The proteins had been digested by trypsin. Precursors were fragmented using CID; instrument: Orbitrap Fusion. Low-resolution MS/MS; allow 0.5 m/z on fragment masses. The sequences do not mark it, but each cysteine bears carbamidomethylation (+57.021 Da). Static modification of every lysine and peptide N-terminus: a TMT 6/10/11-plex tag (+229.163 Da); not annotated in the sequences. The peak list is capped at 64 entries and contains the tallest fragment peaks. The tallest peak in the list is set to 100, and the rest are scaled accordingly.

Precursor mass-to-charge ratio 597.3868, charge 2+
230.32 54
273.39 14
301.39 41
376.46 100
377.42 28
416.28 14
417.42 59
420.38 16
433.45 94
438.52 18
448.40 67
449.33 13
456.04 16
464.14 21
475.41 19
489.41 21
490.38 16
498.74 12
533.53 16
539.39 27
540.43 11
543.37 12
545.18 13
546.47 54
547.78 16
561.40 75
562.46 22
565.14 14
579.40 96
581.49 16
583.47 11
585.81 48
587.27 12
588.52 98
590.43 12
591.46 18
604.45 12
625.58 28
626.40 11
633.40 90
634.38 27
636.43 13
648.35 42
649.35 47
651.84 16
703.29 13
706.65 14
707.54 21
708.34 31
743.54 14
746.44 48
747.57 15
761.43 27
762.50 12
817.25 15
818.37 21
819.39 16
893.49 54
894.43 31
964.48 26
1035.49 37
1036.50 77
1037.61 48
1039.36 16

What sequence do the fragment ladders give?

Neutral mass 1192.759 Da (precursor m/z 597.3868, 2+).

Beginning at water plus a proton (19.018), read the y ions from the C-terminus:
y1 376.46: +357.44 = K(+229.16)
y2 433.45: +56.99 = G
y3 546.47: +113.02 = L/I
y4 633.40: +86.93 = S
y5 746.44: +113.04 = L/I
y6 893.49: +147.05 = F
Final y -> MH+: 300.28 = A with the terminal +229.16

Take a proton (1.007) as the start and read the b series from the N-terminus:
b1 301.39: +300.38 = A with the terminal +229.16
b2 448.40: +147.01 = F
b3 561.40: +113.00 = L/I
b4 648.35: +86.95 = S
b5 761.43: +113.08 = L/I
b6 818.37: +56.94 = G
Subtract the last b ion from the whole peptide (MH+, less water): 357.39 = K(+229.16)

The peptide that matches is AFLSLGK, with a calculated mass of 1192.759 Da. The steps do not tell L from I, so the letters chosen there are not shown by the ladders.

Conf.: almost certain
Matched peaks: 273.39 = a1, 301.39 = b1, 376.46 = y1, 377.42 = y1 13C, 416.28 = y2-NH3, 420.38 = a2, 433.45 = y2, 448.40 = b2, 449.33 = b2 13C, 533.53 = a3, 543.37 = b3-H2O, 546.47 = y3, 561.40 = b3, 562.46 = b3 13C, 588.52 = prec-H2O^2+, 633.40 = y4, 634.38 = y4 13C, 648.35 = b4, 743.54 = b5-H2O, 746.44 = y5, 747.57 = y5 13C, 761.43 = b5, 762.50 = b5 13C, 818.37 = b6, 893.49 = y6, 894.43 = y6 13C